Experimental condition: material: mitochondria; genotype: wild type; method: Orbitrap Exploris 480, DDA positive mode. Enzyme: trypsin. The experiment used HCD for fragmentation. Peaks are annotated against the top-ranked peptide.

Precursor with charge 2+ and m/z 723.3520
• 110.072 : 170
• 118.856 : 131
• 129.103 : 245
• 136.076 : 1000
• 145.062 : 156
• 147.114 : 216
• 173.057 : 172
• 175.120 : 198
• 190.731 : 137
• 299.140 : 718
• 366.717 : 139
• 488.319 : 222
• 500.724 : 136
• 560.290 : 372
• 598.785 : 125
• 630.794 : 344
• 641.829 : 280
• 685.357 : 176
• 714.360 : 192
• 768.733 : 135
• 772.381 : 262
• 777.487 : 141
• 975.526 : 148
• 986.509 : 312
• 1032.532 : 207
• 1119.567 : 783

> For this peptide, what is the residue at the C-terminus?
Arginine (R)

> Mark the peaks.
175.120 y1 +R
488.319 y4 +SLI
975.526 y8
1032.532 y9 +G
1119.567 y10 +S
560.290 y10++
641.829 y11++ +Y
299.140 a2
145.062 int(SG)
173.057 int(GD)
136.076 imm Y

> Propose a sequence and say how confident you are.
YYSGDEKDSLIR
Confidence in the match: 99%
Other contenders: none close

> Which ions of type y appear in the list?
y1, y4, y8, y9, y10 and y11.

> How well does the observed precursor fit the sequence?
The deviation from the calculated m/z of 723.3490 is +4.2 ppm.

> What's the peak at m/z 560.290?
Identity of m/z 560.290: y10++ - the last 10 residues (SGDEKDSLIR), charge 2+.